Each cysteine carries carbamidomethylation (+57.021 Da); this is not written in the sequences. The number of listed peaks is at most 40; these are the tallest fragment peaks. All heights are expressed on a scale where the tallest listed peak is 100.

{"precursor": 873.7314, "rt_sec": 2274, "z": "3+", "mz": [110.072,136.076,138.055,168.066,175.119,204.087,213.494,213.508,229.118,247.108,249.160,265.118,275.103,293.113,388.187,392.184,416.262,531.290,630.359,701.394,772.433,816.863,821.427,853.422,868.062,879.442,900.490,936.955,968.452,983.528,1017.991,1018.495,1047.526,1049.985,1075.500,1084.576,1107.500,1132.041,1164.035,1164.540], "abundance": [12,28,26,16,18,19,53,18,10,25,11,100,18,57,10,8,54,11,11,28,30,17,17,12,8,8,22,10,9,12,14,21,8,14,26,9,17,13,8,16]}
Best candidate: EYLDYDDTRYHTM(+15.99)QAAVDAVAR 99%
Modified residues: oxidation on M13 | Elemental formula: C112H167N31O40S | Theoretical neutral mass: 2618.1707 Da | Precursor mass error: +0.6 ppm | Backbone bonds with an ion: 13 of 21 | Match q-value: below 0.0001 | Taxon: Homo sapiens | Precursor neutral mass: 2618.172 Da | Residues the ladder does not order: E1-Y2, T8-T12, A19-A21
Annotated peaks: 110.072 H immonium, 136.076 Y immonium, 175.119 y1, 229.118 int. LD, 265.118 a2, 275.103 b2-18, 293.113 b2, 388.187 b3-18, 392.184 int. YLD, 416.262 y4, 531.290 y5, 630.359 y6, 701.394 y7, 772.433 y8, 821.427 y15-64^2, 853.422 y15^2, 868.062 precursor-17^3, 900.490 y9, 968.452 y17^2, 983.528 y10-64, 1017.991 y18-64^2, 1018.495 y18-64^2 isotope, 1047.526 y10, 1049.985 y18^2, 1075.500 y19-64^2, 1084.576 y11-64, 1107.500 y19^2, 1132.041 y20-64^2, 1164.035 y20^2, 1164.540 y20^2 isotope

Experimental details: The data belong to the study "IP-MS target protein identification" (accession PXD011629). The sample: material: SDS-PAGE gel band of immunoprecipitate; treatment: immunoprecipitation with monoclonal antibody; extract: antibody pull-down, in-gel digest. Digestion enzyme: trypsin. Fragmentation: HCD.